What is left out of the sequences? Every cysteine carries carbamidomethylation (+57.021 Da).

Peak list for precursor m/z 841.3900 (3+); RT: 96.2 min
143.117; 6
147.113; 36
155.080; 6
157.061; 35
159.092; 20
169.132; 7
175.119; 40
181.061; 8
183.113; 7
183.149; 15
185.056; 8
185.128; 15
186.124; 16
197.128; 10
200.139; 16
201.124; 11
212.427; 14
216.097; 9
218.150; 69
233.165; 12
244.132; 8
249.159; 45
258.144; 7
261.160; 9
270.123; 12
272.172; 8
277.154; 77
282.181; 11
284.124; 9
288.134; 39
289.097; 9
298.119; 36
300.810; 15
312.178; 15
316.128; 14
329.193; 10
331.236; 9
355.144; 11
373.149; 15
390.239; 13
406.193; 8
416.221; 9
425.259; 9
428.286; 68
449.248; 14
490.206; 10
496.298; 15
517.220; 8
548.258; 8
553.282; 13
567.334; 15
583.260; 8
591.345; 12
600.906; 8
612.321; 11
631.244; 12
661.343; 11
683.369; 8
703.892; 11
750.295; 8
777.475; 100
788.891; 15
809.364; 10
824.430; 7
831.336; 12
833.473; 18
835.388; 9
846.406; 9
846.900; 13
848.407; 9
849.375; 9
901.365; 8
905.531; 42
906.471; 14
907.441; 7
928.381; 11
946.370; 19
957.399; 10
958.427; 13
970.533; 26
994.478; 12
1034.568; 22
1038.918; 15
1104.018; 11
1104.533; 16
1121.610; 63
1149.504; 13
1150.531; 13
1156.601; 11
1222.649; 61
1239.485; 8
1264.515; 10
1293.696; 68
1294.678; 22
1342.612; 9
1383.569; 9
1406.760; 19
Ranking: {"EWGYASHN(deam)GPEHWHELYPIAK": "confident"}
Modified residues: deamidation on N8 | Formula: C118H156N30O33 | Monoisotopic mass: 2521.1451 Da | Precursor error: +1.2 ppm | Intensity explained: 32% | From protein: Carbonic anhydrase 3 (Ca3, P14141) | Protein's organism: Rattus norvegicus | Precursor neutral mass: 2521.148 Da | Residues whose order the peaks leave open: E1-W2, Y4-H7, G9-H12, E15-L16
Matched peaks: y1 at 147.11 | y2 at 218.15 | y3 at 331.24 | y4 at 428.29 | y5 at 591.35 | y7 at 833.47 | y8 at 970.53 | y9 at 1156.60 | y13^2 at 788.89 | y14^2 at 846.41 | y19^2 at 1104.02 | b2 at 316.13 | b3 at 373.15 | b7 at 831.34 | b8 at 946.37 | y2-H2O at 200.14 | y2-NH3 at 201.12 | b2-H2O at 298.12 | b3-H2O at 355.14 | b15-NH3^2 at 901.37 | b16-H2O^2 at 957.40 | b17-H2O^2 at 1038.92 | a2 at 288.13 | parent-H2O^3 at 835.39 | int PIA at 282.18 | int GPE at 284.12 | int ELY at 406.19 | immonium W at 159.09 | y14^2 isotope at 846.90

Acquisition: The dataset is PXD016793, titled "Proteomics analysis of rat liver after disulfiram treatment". organism=Rattus norvegicus. Recorded for this sample: strain: Sprague-Dawley; material: liver; treatment: disulfiram; dose: 100 mg/kg body weight; medium: standard diet; time: 12 weeks. The digest was prepared with trypsin. The fragmentation method was HCD, and the measurements were made on Q Exactive.